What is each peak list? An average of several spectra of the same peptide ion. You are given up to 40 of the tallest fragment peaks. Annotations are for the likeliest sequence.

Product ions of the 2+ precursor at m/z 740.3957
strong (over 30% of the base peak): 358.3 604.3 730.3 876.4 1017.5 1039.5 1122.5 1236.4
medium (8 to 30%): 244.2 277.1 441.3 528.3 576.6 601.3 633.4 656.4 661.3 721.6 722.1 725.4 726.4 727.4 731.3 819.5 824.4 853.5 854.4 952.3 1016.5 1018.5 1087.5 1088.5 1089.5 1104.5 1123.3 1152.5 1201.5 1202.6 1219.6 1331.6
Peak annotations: 244.2 -> y2, 358.3 -> y3, 441.3 -> b4, 528.3 -> y5, 604.3 -> b5, 633.4 -> y11++ or a6, 656.4 -> y6, 661.3 -> b6, 819.5 -> y7, 824.4 -> b7, 876.4 -> y8, 952.3 -> b8, 1039.5 -> y9, 1104.5 -> b10-H2O, 1122.5 -> b10, 1123.3 -> b10 isotope, 1152.5 -> y10, 1219.6 -> b11-NH3, 1236.4 -> b11
Possible sequences:
#1 VDILYGYQGLNPK | 0.99
Modifications: none; Chemical formula: C69H106N16O20; Theoretical neutral mass: 1478.7769 Da; Explained intensity: 61%; Bond coverage: 8 of 12; Residues the ladder does not order: V1-I3, G9-L10, P12-K13

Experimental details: Taxonomy: Schizosaccharomyces pombe. Fragmentation type: CID. Fragments were measured at unit resolution, so match them within 0.5 m/z.